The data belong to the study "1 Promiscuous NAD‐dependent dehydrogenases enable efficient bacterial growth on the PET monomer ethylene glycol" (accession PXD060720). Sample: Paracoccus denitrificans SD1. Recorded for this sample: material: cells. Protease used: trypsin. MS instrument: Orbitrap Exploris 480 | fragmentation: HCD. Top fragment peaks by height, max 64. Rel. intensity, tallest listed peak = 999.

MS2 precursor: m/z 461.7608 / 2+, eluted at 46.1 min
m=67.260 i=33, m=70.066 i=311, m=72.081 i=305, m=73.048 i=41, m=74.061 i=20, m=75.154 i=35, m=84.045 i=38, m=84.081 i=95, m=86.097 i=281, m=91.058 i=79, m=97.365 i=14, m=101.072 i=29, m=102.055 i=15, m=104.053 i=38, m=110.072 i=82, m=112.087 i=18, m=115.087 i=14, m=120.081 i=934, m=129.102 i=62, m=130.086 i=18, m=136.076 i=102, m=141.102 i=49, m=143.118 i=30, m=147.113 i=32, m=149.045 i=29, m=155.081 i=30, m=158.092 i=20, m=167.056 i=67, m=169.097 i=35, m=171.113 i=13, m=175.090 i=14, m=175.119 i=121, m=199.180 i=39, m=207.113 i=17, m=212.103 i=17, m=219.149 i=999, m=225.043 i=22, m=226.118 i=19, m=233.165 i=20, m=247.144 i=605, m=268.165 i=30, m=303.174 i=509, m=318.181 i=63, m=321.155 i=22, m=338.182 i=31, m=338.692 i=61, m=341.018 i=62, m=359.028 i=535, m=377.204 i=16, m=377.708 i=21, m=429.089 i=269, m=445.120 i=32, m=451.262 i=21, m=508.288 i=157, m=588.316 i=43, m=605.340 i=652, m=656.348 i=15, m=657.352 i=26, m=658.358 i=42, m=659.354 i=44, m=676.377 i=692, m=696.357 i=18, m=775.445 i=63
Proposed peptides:
1. FVAPGLYR (confidence 99%)
Modified residues: none | Precursor error: -0.2 ppm | Matched intensity: 77% | Taxon: Paracoccus denitrificans | Precursor neutral mass: 921.507 Da | Order not shown by the fragments: none
Peak labels:
m=67.260 i=33 = unassigned, m=70.066 i=311 = immonium P, m=72.081 i=305 = immonium V, m=73.048 i=41 = unassigned, m=74.061 i=20 = unassigned, m=75.154 i=35 = unassigned, m=84.045 i=38 = unassigned, m=84.081 i=95 = unassigned, m=86.097 i=281 = immonium L/I, m=91.058 i=79 = unassigned, m=97.365 i=14 = unassigned, m=101.072 i=29 = unassigned, m=102.055 i=15 = unassigned, m=104.053 i=38 = unassigned, m=110.072 i=82 = unassigned, m=112.087 i=18 = immonium R-NH3, m=115.087 i=14 = unassigned, m=120.081 i=934 = immonium F, m=129.102 i=62 = unassigned, m=130.086 i=18 = unassigned, m=136.076 i=102 = immonium Y, m=141.102 i=49 = int. AP-CO, m=143.118 i=30 = int. VA-CO, m=147.113 i=32 = unassigned, m=149.045 i=29 = unassigned, m=155.081 i=30 = int. PG, m=158.092 i=20 = y1-NH3, m=167.056 i=67 = unassigned, m=169.097 i=35 = int. AP, m=171.113 i=13 = int. VA, m=175.090 i=14 = unassigned, m=175.119 i=121 = y1, m=199.180 i=39 = unassigned, m=207.113 i=17 = unassigned, m=212.103 i=17 = unassigned, m=219.149 i=999 = a2, m=225.043 i=22 = unassigned, m=226.118 i=19 = int. APG, m=233.165 i=20 = unassigned, m=247.144 i=605 = b2, m=268.165 i=30 = int. VAP, m=303.174 i=509 = y5^2, m=318.181 i=63 = b3, m=321.155 i=22 = y2-NH3, m=338.182 i=31 = y2, m=338.692 i=61 = y6^2, m=341.018 i=62 = unassigned, m=359.028 i=535 = unassigned, m=377.204 i=16 = unassigned, m=377.708 i=21 = unassigned, m=429.089 i=269 = unassigned, m=445.120 i=32 = unassigned, m=451.262 i=21 = y3, m=508.288 i=157 = y4, m=588.316 i=43 = y5-NH3, m=605.340 i=652 = y5, m=656.348 i=15 = unassigned, m=657.352 i=26 = unassigned, m=658.358 i=42 = unassigned, m=659.354 i=44 = y6-NH3, m=676.377 i=692 = y6, m=696.357 i=18 = unassigned, m=775.445 i=63 = y7